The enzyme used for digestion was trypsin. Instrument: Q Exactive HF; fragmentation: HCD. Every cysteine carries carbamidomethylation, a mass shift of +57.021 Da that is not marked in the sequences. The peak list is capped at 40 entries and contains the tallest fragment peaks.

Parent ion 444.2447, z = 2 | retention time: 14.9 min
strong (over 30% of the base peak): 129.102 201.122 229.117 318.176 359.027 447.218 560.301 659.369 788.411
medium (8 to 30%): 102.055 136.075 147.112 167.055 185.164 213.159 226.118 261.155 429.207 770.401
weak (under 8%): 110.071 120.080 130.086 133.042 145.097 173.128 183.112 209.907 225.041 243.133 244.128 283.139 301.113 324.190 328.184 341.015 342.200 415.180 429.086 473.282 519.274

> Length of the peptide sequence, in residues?
The peptide has 8 residues.

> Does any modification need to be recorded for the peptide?
No, none.

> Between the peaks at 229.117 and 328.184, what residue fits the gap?
The spacing comes out at 99.067. That corresponds to valine (V), residue mass 99.068.

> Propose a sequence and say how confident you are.
VEVIEGNK
Estimated confidence: firm, 99%

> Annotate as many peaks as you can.
  147.11 y_1
  261.16 y_2
  318.18 y_3
  447.22 y_4
  560.30 y_5
  659.37 y_6
  788.41 y_7
  229.12 b_2
  328.18 b_3
  129.10 y_1-H2O
  130.09 y_1-NH3
  244.13 y_2-NH3
  429.21 y_4-H2O
  770.40 y_7-H2O
  201.12 a_2
  185.16 int. VI-CO
  213.16 int. VI
  243.13 int. IE
  301.11 int. EGN
  324.19 int. EVI-H2O
  342.20 int. EVI
  102.06 immonium E

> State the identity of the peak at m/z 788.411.
m/z 788.411 is identified as y_7, representing the last 7 residues (EVIEGNK), charge 1+.

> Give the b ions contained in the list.
b2 and b3.